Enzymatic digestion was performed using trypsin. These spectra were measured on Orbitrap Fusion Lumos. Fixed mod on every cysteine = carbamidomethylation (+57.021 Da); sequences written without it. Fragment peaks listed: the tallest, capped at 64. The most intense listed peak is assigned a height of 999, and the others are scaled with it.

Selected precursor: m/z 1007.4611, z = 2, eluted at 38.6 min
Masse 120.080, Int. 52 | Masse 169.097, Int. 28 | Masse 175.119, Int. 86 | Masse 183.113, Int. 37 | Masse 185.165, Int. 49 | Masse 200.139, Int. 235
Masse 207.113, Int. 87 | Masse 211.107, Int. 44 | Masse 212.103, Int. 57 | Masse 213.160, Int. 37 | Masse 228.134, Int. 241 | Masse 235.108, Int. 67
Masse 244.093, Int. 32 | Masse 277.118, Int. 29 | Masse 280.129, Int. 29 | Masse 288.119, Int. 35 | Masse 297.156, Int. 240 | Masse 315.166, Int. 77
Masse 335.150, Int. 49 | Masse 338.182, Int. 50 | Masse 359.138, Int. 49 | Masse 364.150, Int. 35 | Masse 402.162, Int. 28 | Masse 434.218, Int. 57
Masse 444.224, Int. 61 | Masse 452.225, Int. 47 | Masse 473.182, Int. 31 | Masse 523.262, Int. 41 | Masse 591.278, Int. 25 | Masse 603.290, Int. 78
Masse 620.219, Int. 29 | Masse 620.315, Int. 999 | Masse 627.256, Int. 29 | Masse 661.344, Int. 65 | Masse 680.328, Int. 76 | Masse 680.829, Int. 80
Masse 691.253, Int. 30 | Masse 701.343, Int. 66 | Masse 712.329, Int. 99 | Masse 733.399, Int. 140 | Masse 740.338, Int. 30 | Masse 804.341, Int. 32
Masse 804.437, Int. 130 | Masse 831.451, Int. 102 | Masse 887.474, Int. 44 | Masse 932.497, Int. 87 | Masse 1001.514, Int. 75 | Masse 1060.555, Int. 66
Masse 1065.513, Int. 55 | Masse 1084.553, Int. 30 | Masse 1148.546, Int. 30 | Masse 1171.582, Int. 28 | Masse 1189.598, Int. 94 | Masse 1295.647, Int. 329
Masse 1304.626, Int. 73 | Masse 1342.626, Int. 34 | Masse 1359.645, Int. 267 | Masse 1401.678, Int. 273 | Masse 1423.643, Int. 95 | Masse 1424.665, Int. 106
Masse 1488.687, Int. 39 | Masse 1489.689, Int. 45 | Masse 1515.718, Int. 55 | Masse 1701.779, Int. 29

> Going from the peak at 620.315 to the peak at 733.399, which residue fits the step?
The difference is 113.084, which corresponds to leucine or isoleucine (L/I), residue mass 113.084.

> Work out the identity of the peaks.
y1 +R 175.12, y2 +Y 338.18, y3 +N 452.23, y4 +A 523.26, y5 +P 620.32, y6 +L 733.40, y7 +A 804.44, y9 +NM[Oxidation] 1065.51, y12 +PNM[Oxidation] 1423.64, y12²⁺ 712.33, b2 +NL 228.13, b3 +S 315.17, b5 +FE 591.28, y3-H2O 434.22, y5-NH3 603.29, y8-CH4SO 887.47, y9-CH4SO 1001.51, y10-CH4SO 1148.55, y12-CH4SO 1359.65, y12-CH4SO²⁺ 680.33, y13-CH4SO 1488.69, b2-NH3 211.11, b3-H2O 297.16, b4-H2O 444.22, a2 200.14, int PA 169.10, int SF-CO 207.11, int PN 212.10, int SF 235.11, int FE 277.12, int PNM[Oxidation] 359.14, int SFE 364.15, int PNM[Oxidation]N 473.18, int PNM[Oxidation]NM[Oxidation] 620.22, int PNM[Oxidation]NM[Oxidation]A 691.25, immonium F 120.08, y12-CH4SO²⁺+i 680.83, y13-CH4SO+i 1489.69

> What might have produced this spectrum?
NLSFEPNM[Oxidation]NM[Oxidation]ALPANYR (99%)

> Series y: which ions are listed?
y1, y2, y3, y4, y5, y6, y7, y9 and y12.

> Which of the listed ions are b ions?
b2, b3 and b5.